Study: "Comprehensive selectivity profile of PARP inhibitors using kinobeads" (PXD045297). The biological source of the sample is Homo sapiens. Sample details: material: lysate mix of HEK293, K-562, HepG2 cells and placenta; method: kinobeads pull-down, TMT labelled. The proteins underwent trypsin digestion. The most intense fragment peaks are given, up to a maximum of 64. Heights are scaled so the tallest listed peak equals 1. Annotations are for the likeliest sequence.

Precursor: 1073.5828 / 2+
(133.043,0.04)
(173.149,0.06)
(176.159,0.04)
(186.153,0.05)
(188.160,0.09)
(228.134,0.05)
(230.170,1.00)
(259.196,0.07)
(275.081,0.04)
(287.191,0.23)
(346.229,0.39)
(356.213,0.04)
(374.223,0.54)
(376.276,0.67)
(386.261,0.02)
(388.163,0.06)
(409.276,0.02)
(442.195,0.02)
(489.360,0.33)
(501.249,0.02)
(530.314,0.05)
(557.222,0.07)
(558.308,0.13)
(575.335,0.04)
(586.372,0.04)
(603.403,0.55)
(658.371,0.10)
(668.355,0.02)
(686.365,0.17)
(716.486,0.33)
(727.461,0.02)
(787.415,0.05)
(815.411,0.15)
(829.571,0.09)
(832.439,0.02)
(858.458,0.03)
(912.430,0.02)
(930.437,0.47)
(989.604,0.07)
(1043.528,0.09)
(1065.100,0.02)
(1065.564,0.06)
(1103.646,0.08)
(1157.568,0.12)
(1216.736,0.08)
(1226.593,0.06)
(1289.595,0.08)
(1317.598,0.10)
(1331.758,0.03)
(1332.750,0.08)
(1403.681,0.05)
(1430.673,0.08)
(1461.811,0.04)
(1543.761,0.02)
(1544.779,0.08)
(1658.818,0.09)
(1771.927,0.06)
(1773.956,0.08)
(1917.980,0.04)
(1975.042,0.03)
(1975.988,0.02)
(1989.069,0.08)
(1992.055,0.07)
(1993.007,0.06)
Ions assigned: imm. C(cam) = 133.043, int. LN = 228.134, cleaved tag = 230.170, a1 = 259.196, int. NC[Carbamidomethyl] = 275.081, b1 = 287.191, a2 = 346.229, b2-H2O = 356.213, b2 = 374.223, y1 = 376.276, int. LNC[Carbamidomethyl] = 388.163, int. PSQE = 442.195, y2 = 489.360, int. LNC[Carbamidomethyl]I = 501.249, a4 = 530.314, int. PSQED = 557.222, b4 = 558.308, y3-NH3 = 586.372, y3 = 603.403, a5 = 658.371, b5-H2O = 668.355, b5 = 686.365, y4 = 716.486, a6 = 787.415, b6 = 815.411, y5 = 829.571, b7-H2O = 912.430, b7 = 930.437, y6 = 989.604, b8 = 1043.528, y7 = 1103.646, b9 = 1157.568, y8 = 1216.736, a10 = 1289.595, b10 = 1317.598, y9 = 1331.758, b11 = 1430.673, b12 = 1543.761
Sequence: [TMT6plex]-GSPSQEDLNC[Carbamidomethyl]IINLK[TMT6plex]
Confidence: very high, 99%
Modifications: a TMT 6/10/11-plex tag on the N-terminus, carbamidomethylation on C10 and a TMT 6/10/11-plex tag on K15
Chemical formula: C86[13C]8H158N22[15N]2O30S
Precursor error: +0.2 ppm
Intensity explained: 83%
Cleavages seen: 13 of 14
Protein: Mitogen-activated protein kinase 1 (MAPK1, P28482)
Species: Homo sapiens
Measured neutral mass: 2145.151 Da